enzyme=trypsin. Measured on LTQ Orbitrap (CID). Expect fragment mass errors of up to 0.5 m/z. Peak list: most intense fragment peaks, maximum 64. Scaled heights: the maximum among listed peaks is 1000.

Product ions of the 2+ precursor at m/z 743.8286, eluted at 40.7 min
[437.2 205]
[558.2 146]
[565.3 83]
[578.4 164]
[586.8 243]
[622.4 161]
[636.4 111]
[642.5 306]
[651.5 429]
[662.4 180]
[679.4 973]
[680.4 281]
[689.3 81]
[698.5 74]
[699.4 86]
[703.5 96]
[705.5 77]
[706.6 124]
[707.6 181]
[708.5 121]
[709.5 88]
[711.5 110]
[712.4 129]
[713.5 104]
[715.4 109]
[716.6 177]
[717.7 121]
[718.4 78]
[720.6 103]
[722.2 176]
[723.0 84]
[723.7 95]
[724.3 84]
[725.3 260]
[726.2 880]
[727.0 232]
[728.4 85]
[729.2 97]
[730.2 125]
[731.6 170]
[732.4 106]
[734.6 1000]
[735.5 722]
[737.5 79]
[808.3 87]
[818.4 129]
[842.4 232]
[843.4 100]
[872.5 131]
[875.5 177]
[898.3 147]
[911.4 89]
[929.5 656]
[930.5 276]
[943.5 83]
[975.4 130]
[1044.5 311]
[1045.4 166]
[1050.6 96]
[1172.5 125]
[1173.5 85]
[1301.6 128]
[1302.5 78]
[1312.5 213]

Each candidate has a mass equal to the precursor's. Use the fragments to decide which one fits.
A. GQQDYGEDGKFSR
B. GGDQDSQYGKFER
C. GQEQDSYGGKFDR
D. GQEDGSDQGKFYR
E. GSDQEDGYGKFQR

GQEQDSYGGKFDR, labeled C. Matches among the b and y ions: 7 for A, 4 for B, 16 for C, 7 for D and 4 for E.

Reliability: 99%
Peak labels:
m/z 437.2: y3
m/z 558.2: b5
m/z 565.3: y4
m/z 586.8: y10 2+
m/z 622.4: y5
m/z 642.5: y11-H2O 2+
m/z 651.5: y11 2+
m/z 679.4: y6
m/z 680.4: y6 iso1
m/z 715.4: y12 2+
m/z 734.6: prec-H2O 2+
m/z 808.3: b7
m/z 842.4: y7
m/z 843.4: y7 iso1
m/z 911.4: y8-H2O
m/z 929.5: y8
m/z 930.5: y8 iso1
m/z 1044.5: y9
m/z 1045.4: y9 iso1
m/z 1172.5: y10
m/z 1173.5: y10 iso1
m/z 1301.6: y11
m/z 1302.5: y11 iso1
m/z 1312.5: b12